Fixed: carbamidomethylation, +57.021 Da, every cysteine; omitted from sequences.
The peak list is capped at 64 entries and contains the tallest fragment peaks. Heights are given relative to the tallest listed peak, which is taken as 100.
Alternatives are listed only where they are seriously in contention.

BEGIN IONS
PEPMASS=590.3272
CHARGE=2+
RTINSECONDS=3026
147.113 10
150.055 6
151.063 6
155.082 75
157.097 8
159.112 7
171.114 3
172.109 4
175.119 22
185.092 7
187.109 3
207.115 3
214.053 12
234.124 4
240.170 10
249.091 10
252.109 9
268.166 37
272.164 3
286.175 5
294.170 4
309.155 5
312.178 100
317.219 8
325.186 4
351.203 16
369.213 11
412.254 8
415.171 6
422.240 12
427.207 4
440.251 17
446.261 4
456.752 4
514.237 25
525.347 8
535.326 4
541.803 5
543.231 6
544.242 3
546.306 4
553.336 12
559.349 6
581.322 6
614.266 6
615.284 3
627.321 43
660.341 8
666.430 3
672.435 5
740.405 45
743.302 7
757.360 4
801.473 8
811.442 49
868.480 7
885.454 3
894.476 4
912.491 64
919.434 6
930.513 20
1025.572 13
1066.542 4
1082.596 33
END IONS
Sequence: PGLTALLSDHR
Estimated probability: 99%
Matched intensity: 74%
Bonds covered: 10 of 10
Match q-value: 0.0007
Precursor neutral mass: 1178.640 Da
Order not fixed by the main ion series: none
Ion assignments: 155.082: b2; 171.114: internal GL; 175.119: y1; 240.170: a3; 268.166: b3; 286.175: internal LTA; 294.170: y2-H2O; 312.178: y2; 351.203: b4-H2O; 369.213: b4; 412.254: a5; 422.240: b5-H2O; 427.207: y3; 440.251: b5; 456.752: y8(2+); 514.237: y4; 535.326: b6-H2O; 541.803: y10(2+); 553.336: b6; 581.322: p-H2O(2+); 627.321: y5; 740.405: y6; 811.442: y7; 868.480: b9; 894.476: y8-H2O; 912.491: y8; 1025.572: y9; 1082.596: y10

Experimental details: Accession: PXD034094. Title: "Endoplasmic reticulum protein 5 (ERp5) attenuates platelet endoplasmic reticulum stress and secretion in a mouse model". The sample comes from Mus musculus. Sample details: genotype: wild type; material: platelet releasate; treatment: thrombin 0.5 U/ml; time: 5 min; sex: male. Proteins were cut into peptides with trypsin. Measured on Q Exactive HF (HCD).